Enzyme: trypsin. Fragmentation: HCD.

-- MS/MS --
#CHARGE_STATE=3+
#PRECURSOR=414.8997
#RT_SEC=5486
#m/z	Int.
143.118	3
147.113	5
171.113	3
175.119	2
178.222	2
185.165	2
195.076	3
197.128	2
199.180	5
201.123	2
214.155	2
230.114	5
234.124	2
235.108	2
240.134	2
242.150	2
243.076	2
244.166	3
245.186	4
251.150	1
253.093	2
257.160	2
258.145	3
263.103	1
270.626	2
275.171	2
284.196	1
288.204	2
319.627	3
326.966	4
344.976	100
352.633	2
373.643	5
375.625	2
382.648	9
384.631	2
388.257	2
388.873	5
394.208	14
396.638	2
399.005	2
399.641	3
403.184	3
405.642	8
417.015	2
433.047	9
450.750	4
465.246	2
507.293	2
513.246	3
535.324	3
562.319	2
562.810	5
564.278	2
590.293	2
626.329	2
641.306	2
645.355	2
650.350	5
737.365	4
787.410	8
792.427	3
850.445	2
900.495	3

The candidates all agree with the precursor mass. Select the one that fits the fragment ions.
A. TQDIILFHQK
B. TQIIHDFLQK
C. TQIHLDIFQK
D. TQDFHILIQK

Option B: TQIIHDFLQK. The b and y ions that match come to 4 for A, 11 for B, 8 for C and 5 for D.

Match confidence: 99%
Assigned peaks: y(1) (147.113); b(2) (230.114); y(2)-H2O (257.160); y(2)-NH3 (258.145); y(2) (275.171); y(3) (388.257); y(6)++ (394.208); y(7)++ (450.750); y(8)++ (507.293); int. IHDF (513.246); y(4) (535.324); y(9)-H2O++ (562.319); y(9)-NH3++ (562.810); y(5) (650.350); y(6) (787.410); y(7) (900.495)